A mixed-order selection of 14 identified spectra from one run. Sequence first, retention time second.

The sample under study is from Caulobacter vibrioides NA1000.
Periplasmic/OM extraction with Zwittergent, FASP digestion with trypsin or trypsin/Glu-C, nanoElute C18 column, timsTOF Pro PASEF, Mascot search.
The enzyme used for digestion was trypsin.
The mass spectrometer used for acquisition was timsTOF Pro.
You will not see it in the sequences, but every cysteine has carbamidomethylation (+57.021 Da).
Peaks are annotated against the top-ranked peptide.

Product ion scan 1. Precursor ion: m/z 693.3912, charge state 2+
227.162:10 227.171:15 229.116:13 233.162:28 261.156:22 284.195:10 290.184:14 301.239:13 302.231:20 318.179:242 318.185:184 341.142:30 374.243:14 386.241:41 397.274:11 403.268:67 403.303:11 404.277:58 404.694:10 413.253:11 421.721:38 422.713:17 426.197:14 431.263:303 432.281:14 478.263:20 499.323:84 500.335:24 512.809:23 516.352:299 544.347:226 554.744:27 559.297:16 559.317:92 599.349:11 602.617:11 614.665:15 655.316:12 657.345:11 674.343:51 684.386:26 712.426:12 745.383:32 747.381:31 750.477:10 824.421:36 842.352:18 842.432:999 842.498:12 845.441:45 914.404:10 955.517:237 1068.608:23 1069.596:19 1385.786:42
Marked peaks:
- y5, 559.317
- y6 +D, 674.343
- y7 +A, 745.383
- y8 +P, 842.432
- y8^2+, 421.721
- y9 +L, 955.517
- y9^2+, 478.263
- y10 +L, 1068.608
- b3 +LGF, 318.179
- b4 +L, 431.263
- b5 +L, 544.347
- y8-18, 824.421
- b4-18, 413.253
- a3, 290.184
- a4, 403.268
- a5, 516.352
- p-18^2+, 684.386
- internal LD, 229.116
- internal PADG, 341.142
- internal FLL, 374.243
Top candidate: LGFLLPADGVLDR (prob. 99%)
Recorded at 53.6 min

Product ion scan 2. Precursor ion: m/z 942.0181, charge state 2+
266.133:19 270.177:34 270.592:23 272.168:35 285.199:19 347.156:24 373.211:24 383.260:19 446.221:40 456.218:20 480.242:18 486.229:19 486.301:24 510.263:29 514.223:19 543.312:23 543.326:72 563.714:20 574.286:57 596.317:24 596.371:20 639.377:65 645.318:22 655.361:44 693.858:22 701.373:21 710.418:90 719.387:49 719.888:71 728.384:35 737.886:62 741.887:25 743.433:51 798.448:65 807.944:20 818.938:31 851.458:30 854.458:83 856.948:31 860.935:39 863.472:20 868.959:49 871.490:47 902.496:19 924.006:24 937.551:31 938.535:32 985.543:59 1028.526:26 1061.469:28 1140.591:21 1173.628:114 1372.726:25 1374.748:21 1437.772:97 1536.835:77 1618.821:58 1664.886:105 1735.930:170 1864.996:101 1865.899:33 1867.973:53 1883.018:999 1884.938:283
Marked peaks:
- y2 +PR, 272.168
- y3 +T, 373.211
- y4 +L, 486.301
- y5 +G, 543.326
- y7 +SL, 743.433
- y8 +Q, 871.490
- y10 +GG, 985.543
- y12 +ST, 1173.628
- y14 +QA, 1372.726
- y17^2+ +VLQ, 856.948
- b3 +VAV, 270.177
- b4 +L, 383.260
- b6 +QQ, 639.377
- b7 +A, 710.418
- b12, 1140.591
- y8-17, 854.458
- y15-18^2+, 741.887
- p, 1883.018
Top candidate: VAVLQQASTGGQSLGLTPR (prob. 99%)
Recorded at 34.6 min

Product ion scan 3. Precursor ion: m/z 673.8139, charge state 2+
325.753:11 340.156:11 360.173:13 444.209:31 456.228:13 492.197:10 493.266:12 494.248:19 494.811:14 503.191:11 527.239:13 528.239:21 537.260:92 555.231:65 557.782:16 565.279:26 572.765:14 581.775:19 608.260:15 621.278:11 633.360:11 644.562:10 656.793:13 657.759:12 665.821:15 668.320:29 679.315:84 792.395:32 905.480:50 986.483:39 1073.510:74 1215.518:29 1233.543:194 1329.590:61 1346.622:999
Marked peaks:
- y4, 565.279
- y5 +N, 679.315
- y5^2+, 340.156
- y6 +L, 792.395
- y8 +GH, 986.483
- y9 +S, 1073.510
- y9^2+, 537.260
- y10 +C, 1233.543
- b5, 555.231
- b6 +L, 668.320
- y7-18^2+, 456.228
- y10-18, 1215.518
- y10-18^2+, 608.260
- a5, 527.239
- p, 1346.622
Top candidate: ICSGHLNFQDR (prob. 99%)
Recorded at 21.9 min

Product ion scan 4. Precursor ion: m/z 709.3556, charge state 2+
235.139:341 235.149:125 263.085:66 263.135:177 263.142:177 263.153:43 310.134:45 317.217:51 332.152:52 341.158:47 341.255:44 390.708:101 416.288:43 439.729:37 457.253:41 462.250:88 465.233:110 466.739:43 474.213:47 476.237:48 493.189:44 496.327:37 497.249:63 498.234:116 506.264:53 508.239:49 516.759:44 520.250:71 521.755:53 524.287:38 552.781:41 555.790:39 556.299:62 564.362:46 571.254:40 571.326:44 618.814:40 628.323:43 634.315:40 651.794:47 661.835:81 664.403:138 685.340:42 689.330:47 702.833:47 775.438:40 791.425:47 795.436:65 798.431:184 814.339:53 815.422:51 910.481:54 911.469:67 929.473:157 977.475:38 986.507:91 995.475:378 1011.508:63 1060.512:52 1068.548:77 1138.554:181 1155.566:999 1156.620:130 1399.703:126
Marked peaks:
- y3 +GLK, 317.217
- y4 +V, 416.288
- y6 +TF, 664.403
- y7 +M, 795.436
- y8 +N[+0.9840], 910.481
- y9 +T, 1011.508
- y9^2+, 506.264
- y10 +G, 1068.548
- y11 +S, 1155.566
- b2 +YV, 263.142
- b5 +SGT, 508.239
- y9-18^2+, 497.249
- y11-17, 1138.554
- y12-18^2+, 618.814
- a2, 235.139
Top candidate: YVSGTN[+0.9840]MTFVGLK (prob. 99%)
Recorded at 39.1 min

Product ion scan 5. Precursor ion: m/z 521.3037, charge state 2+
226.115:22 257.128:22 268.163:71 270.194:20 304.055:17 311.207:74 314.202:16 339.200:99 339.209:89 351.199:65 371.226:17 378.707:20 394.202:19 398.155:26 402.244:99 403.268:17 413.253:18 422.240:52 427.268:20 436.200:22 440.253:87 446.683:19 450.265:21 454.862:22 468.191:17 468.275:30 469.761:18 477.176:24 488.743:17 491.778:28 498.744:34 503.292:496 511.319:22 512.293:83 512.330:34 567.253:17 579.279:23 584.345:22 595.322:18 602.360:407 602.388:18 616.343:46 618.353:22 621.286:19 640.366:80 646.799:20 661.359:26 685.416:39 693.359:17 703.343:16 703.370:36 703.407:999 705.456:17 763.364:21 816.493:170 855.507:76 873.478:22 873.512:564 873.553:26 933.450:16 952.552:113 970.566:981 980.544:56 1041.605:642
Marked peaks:
- y4, 402.244
- y5 +T, 503.292
- y6 +V, 602.360
- y7 +T, 703.407
- y8 +L, 816.493
- y9 +G, 873.512
- y10 +P, 970.566
- b3 +APG, 226.115
- b4 +L, 339.200
- b5 +T, 440.253
- b7 +VT, 640.366
- y2-18, 270.194
- y6-18, 584.345
- y9-18, 855.507
- y10-18, 952.552
- b5-18, 422.240
- a4, 311.207
- p-18^2+, 512.293
- p, 1041.605
- internal PGL, 268.163
- internal GLTV, 371.226
Top candidate: APGLTVTGGLR (prob. 99%)
Recorded at 32.6 min

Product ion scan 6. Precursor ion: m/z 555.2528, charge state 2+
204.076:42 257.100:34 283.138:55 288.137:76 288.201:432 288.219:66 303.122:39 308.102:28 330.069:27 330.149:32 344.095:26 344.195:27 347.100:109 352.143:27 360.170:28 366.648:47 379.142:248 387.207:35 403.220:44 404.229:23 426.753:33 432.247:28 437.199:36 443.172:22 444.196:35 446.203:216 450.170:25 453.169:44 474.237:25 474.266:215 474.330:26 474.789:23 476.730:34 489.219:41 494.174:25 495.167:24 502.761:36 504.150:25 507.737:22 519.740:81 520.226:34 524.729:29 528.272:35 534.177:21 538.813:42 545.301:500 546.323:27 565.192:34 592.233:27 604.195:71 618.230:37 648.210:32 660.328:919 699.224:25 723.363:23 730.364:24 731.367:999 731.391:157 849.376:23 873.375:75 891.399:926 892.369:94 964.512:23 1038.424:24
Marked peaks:
- y2 +LR, 288.201
- y4 +AD, 474.266
- y5 +A, 545.301
- y6 +D, 660.328
- y7 +A, 731.367
- y8 +C, 891.399
- y8^2+, 446.203
- y9^2+ +F, 519.740
- b3 +AFC, 379.142
- y5-17, 528.272
- y8-18, 873.375
- y8-18^2+, 437.199
- b6-18, 618.230
- internal CAD, 347.100
Top candidate: AFCADAADLR (prob. 99%)
Recorded at 25.5 min

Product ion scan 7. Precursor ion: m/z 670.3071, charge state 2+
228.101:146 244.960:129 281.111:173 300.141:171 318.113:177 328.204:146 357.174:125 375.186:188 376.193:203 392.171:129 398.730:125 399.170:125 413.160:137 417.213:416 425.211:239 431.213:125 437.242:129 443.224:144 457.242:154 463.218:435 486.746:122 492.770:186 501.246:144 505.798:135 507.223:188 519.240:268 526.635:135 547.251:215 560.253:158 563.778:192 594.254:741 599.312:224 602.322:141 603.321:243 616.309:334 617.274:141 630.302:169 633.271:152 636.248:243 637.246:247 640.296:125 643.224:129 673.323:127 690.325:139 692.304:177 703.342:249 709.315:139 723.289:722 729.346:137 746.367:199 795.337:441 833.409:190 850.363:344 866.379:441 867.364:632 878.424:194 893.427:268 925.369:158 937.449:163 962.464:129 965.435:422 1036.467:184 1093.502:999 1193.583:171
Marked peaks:
- y4, 375.186
- y7 +GAV, 602.322
- y9 +GS, 746.367
- b4, 463.218
- b5 +M, 594.254
- b8 +GSG, 795.337
- b9 +A, 866.379
- b10 +V, 965.435
- b11 +A, 1036.467
- b12 +G, 1093.502
- y4-18, 357.174
- b6-18, 633.271
- a10, 937.449
Top candidate: ADLYMGSGAVAGVE (prob. 99%)
Recorded at 35.6 min

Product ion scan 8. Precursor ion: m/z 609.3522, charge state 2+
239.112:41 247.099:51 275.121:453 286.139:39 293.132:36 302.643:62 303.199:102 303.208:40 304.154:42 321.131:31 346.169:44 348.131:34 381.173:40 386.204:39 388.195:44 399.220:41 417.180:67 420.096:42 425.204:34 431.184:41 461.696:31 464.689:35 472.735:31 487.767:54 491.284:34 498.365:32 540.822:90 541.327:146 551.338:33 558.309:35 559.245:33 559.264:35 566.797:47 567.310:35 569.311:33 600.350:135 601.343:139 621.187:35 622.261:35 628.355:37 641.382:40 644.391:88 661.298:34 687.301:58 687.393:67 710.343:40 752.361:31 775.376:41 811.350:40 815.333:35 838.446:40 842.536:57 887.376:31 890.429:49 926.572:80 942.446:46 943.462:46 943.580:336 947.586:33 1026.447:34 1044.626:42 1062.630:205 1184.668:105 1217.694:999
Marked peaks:
- y3 +GVK, 303.199
- y6 +LID, 644.391
- y8 +VV, 842.536
- y9 +T, 943.580
- y10^2+ +H, 540.822
- b2 +HH, 275.121
- b6, 687.393
- y9-17, 926.572
- y10-18, 1062.630
- p-18^2+, 600.350
- p, 1217.694
- internal IDG, 286.139
- internal LIDG, 399.220
Top candidate: HHTVVLIDGVK (prob. 99%)
Recorded at 24.3 min

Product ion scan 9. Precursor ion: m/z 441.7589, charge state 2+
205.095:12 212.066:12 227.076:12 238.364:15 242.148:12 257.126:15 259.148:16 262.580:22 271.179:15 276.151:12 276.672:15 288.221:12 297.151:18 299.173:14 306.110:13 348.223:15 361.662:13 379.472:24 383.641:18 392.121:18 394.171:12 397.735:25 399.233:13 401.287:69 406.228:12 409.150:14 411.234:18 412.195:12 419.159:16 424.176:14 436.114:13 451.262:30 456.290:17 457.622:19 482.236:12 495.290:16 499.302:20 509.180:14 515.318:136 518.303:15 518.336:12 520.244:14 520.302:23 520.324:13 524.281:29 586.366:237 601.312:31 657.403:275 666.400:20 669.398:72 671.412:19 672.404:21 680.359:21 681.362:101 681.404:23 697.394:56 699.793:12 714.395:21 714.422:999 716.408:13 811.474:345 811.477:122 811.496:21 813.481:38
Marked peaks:
- y3 +LLR, 401.287
- y5 +AN, 586.366
- y6 +A, 657.403
- y7 +G, 714.422
- y8 +P, 811.477
- b4, 297.151
- b6 +AN, 482.236
- y2-17, 271.179
- y7-17, 697.394
- y8-17^2+, 397.735
- internal AAN, 257.126
- internal ANL, 299.173
- internal PGAANL, 524.281
Top candidate: APGAANLLR (prob. 98%)
Recorded at 25.7 min

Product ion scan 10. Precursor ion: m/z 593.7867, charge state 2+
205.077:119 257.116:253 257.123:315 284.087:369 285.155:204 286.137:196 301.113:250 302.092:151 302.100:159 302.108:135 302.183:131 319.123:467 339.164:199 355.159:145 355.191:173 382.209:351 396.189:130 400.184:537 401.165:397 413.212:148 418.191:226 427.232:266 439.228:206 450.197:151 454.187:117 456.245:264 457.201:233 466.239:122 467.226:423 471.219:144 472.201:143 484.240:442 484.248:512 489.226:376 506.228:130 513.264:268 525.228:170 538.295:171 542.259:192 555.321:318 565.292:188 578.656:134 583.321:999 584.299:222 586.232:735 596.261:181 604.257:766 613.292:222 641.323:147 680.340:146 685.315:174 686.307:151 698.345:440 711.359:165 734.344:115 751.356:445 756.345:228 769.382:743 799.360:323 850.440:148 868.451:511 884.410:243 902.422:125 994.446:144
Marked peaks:
- y3 +NGE, 319.123
- y4 +V, 418.191
- y5 +A, 489.226
- y6 +D, 604.257
- y9 +QAV, 902.422
- b3 +GVQ, 285.155
- b4 +Q, 413.212
- b5 +A, 484.248
- b6 +V, 583.321
- b7 +D, 698.345
- b8 +A, 769.382
- b9 +V, 868.451
- y3-18, 301.113
- y3-17, 302.100
- y4-18, 400.184
- y4-17, 401.165
- y5-18, 471.219
- y5-17, 472.201
- y7-18, 685.315
- y7-17, 686.307
- y8-18, 756.345
- y9-18, 884.410
- b4-17, 396.189
- b5-18, 466.239
- b5-17, 467.226
- b7-18, 680.340
- b9-18, 850.440
- a6, 555.321
- internal QQ, 257.123
- internal AVD, 286.137
- internal VQQA, 427.232
Top candidate: GVQQAVDAVNGE (prob. 99%)
Recorded at 24.6 min

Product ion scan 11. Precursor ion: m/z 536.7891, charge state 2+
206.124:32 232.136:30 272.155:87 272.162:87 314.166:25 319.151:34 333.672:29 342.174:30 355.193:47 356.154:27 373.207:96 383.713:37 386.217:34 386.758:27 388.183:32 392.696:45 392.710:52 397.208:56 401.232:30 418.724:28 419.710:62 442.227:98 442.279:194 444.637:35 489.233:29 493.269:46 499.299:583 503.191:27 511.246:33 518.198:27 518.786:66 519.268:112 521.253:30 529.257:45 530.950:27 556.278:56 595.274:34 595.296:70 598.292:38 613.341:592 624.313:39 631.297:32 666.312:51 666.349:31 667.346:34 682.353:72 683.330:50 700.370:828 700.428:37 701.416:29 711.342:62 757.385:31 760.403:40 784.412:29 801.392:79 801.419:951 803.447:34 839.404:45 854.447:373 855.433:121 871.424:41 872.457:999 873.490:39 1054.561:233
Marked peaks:
- y2 +GR, 232.136
- y4 +PI, 442.279
- y5 +G, 499.299
- y6 +N, 613.341
- y7 +S, 700.370
- y8 +T, 801.419
- y9 +A, 872.457
- y10^2+ +L, 493.269
- b3 +SLA, 272.162
- b4 +T, 373.207
- b7 +SNG, 631.297
- y7-18, 682.353
- y7-17^2+, 342.174
- y8-17^2+, 392.696
- y9-18, 854.447
- y9-17, 855.433
- b4-18, 355.193
- b5-18, 442.227
- b6-18, 556.278
- b8-17, 711.342
- internal SNGP, 356.154
Top candidate: SLATSNGPIGR (prob. 99%)
Recorded at 21.0 min

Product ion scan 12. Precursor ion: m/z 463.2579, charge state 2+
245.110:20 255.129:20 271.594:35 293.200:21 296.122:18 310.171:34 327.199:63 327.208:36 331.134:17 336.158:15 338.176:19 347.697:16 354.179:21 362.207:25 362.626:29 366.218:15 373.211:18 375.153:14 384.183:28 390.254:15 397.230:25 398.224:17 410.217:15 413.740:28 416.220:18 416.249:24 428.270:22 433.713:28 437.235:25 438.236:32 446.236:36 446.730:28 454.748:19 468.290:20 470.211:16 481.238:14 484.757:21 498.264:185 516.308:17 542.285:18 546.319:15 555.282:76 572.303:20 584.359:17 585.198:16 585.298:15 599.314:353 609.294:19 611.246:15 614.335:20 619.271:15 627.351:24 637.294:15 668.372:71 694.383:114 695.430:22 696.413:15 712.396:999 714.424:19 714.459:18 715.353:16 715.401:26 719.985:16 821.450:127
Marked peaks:
- y2 +PE, 245.110
- y4 +PR, 498.264
- y5 +T, 599.314
- y6 +L, 712.396
- b3 +NVL, 327.199
- y3-17, 384.183
- y4-17, 481.238
- y6-18, 694.383
- y6-18^2+, 347.697
- y7-18^2+, 397.230
- b3-17, 310.171
- p-17^2+, 454.748
- internal LTPR, 468.290
Top candidate: NVLTPRPE (prob. 95%)
Recorded at 21.4 min

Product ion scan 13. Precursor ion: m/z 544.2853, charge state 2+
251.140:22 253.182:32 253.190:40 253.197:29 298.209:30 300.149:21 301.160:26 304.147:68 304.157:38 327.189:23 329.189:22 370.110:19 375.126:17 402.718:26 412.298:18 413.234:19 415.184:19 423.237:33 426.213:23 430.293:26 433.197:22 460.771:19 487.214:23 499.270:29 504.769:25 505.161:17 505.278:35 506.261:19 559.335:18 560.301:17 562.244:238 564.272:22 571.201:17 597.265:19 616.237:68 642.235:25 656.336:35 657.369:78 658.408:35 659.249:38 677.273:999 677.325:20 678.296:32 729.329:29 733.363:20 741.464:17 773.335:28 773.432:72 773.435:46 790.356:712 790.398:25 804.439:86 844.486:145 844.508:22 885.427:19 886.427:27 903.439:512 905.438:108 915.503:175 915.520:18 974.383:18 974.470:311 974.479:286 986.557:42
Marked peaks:
- y2 +ER, 304.157
- y3 +E, 433.197
- y4 +E, 562.244
- y5 +D, 677.273
- y6 +L, 790.356
- y7 +L, 903.439
- y8 +A, 974.479
- b3 +IAL, 298.209
- y6-17, 773.335
- y7-18, 885.427
- y7-17, 886.427
Top candidate: IALLDEEER (prob. 99%)
Recorded at 29.3 min

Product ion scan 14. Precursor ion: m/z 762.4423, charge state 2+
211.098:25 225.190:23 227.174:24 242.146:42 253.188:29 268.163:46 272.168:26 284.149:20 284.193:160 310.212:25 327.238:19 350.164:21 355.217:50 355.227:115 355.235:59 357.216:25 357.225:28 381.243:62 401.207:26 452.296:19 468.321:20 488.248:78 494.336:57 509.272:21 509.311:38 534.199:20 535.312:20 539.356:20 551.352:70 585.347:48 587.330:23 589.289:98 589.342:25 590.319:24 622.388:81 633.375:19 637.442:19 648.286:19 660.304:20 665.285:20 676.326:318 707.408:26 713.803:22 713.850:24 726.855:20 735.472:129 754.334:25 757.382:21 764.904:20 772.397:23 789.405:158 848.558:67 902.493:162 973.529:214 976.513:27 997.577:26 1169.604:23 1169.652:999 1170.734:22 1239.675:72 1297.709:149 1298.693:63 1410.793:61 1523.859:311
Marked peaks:
- y3 +PER, 401.207
- y4 +S, 488.248
- y5 +T, 589.289
- y6 +S, 676.326
- y7 +L, 789.405
- y8 +L, 902.493
- y9 +A, 973.529
- y11 +PV, 1169.652
- y13 +GA, 1297.709
- y14 +I, 1410.793
- b2 +LI, 227.174
- b3 +G, 284.193
- b4 +A, 355.235
- b6 +PV, 551.352
- b7 +A, 622.388
- b8 +L, 735.472
- b9 +L, 848.558
- a4, 327.238
- internal APV, 268.163
- internal PVALL, 494.336
Top candidate: LIGAPVALLSTSPER (prob. 99%)
Recorded at 46.8 min